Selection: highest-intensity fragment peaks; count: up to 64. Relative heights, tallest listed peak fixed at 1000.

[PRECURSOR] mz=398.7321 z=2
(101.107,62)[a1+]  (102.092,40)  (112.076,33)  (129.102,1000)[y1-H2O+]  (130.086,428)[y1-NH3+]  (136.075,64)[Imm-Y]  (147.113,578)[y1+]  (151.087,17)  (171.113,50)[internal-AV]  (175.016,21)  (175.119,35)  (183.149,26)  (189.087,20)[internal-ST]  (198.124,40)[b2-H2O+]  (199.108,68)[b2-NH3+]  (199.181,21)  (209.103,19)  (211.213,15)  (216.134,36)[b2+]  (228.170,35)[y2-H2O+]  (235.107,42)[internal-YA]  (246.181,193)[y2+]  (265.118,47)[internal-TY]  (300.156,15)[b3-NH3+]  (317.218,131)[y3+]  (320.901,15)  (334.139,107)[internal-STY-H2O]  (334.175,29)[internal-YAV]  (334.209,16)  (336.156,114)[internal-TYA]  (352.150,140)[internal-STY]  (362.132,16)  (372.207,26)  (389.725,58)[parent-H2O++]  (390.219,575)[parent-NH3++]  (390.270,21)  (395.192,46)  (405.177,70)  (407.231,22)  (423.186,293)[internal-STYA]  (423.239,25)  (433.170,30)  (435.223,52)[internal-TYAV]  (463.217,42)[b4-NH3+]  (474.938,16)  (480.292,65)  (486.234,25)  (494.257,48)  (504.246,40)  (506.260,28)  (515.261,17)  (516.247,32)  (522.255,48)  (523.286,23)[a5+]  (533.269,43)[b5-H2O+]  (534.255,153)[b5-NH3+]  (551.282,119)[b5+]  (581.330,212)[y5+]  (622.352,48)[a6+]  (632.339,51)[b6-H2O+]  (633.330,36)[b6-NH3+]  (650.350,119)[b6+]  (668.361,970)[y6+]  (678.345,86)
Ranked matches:
#1 KSTYAVK (99%)
Modified residues: none | Elemental formula: C36H61N9O11 | Theoretical neutral mass: 795.4491 Da | Mass error: +0.7 ppm | Cleavages seen: 5 of 6 | Source protein: pyridoxal 5'-phosphate synthase (glutamine hydrolyzing) (AXG93_2590s1040, A0A176VQC0) | Position in protein: 20-26 | Organism: Marchantia polymorpha | Neutral mass: 795.450 Da

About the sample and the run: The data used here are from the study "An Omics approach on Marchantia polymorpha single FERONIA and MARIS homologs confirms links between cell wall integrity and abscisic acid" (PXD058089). Sample organism: Marchantia polymorpha. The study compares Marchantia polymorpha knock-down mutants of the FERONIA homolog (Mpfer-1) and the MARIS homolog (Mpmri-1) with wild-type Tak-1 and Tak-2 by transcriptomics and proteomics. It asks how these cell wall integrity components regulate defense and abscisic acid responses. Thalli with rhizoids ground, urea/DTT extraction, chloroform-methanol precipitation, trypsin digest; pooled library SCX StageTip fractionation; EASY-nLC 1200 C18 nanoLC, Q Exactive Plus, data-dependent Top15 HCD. Sample conditions: run type: fraction series; material: thallus with rhizoids; pooled conditions: Tak-1, Tak-2, Mpfer-1, Mpmri-1; extract: strong cation exchange fractionation; fraction: SCX fraction 8. Protein cleavage by trypsin. Tandem mass spectra were obtained on Q Exactive Plus by means of HCD fragmentation.